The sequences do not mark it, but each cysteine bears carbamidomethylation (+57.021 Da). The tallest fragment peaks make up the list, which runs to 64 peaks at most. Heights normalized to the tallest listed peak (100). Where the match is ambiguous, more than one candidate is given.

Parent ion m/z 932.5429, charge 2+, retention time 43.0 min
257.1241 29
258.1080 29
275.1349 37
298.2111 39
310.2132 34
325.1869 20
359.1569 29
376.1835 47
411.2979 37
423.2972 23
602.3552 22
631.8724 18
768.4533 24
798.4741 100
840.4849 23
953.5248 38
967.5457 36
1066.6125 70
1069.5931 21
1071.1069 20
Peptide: LALILEDAQVPVLLTQQ (99%)
Error: -0.3 ppm
Bonds covered: 8 of 16
Protein: Non-ribosomal peptide synthase MxaA (MXAN_4525, Q1D3T0)
Species: Myxococcus xanthus
Neutral mass: 1863.071 Da
Marked peaks:
y2-H2O	257.1241
y2-NH3	258.1080
y2	275.1349
b3	298.2111
int(PVL)	310.2132
int(QVP)	325.1869
y3-NH3	359.1569
y3	376.1835
b4	411.2979
int(PVLL)	423.2972
y5	602.3552
b7	768.4533
y7	798.4741
b9	967.5457
b10	1066.6125

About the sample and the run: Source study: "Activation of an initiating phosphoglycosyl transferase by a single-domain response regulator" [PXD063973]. Sample from Myxococcus xanthus DK 1622. Protease: trypsin. Precursors were fragmented using HCD; instrument: Orbitrap Exploris 480.